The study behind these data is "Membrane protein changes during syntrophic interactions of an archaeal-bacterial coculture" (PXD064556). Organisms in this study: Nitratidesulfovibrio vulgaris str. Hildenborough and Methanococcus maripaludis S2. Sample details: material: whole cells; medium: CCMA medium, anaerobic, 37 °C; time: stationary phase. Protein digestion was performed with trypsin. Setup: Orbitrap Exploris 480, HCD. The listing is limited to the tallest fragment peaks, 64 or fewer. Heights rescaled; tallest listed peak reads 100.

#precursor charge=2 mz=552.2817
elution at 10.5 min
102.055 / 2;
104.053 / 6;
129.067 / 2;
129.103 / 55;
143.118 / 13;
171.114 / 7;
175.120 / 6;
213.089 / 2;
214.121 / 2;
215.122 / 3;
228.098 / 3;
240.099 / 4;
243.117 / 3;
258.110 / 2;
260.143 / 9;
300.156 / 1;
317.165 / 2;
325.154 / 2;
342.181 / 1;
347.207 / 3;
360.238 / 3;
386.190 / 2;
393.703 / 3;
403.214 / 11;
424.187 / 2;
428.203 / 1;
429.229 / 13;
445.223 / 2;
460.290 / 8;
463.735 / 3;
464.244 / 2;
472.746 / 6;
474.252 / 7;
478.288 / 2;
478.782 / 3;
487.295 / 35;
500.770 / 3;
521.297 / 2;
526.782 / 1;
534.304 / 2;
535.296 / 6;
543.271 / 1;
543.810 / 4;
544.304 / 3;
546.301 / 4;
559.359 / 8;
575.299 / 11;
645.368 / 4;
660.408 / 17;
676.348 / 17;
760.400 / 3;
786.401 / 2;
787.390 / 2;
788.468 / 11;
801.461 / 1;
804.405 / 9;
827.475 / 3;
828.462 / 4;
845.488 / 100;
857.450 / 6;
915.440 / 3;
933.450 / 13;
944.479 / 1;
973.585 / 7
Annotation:
175.120,y1+
403.214,y3+
474.252,y4+
575.299,y5+
676.348,y6+
804.405,y7+
933.450,y8+
171.114,b2+
300.156,b3+
386.190,y3-NH3+
786.401,y7-H2O+
393.703,y7-H2O++
915.440,y8-H2O+
143.118,a2+
543.271,p-H2O++
102.055,imm E
104.053,imm M
Best hit: AVEQTTAPMR (very high)
PTMs: none; Formula: C45H78N14O16S; Calculated mass: 1102.5441 Da; Mass error: +4.3 ppm; Intensity explained: 24%; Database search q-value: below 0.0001; Species: Nitratidesulfovibrio vulgaris; Precursor neutral mass: 1102.549 Da; Residues the ladder does not order: A1-V2, P8-M9
Looks chimeric with: MKGQTVLATR [z=2] - b2+ 260.143, b3+ 317.165, y3+ 347.207, b4+ 445.223, y4+ 460.290, y5+ 559.359, y6+ 660.408, y7+ 788.468, y8+ 845.488, y9+ 973.585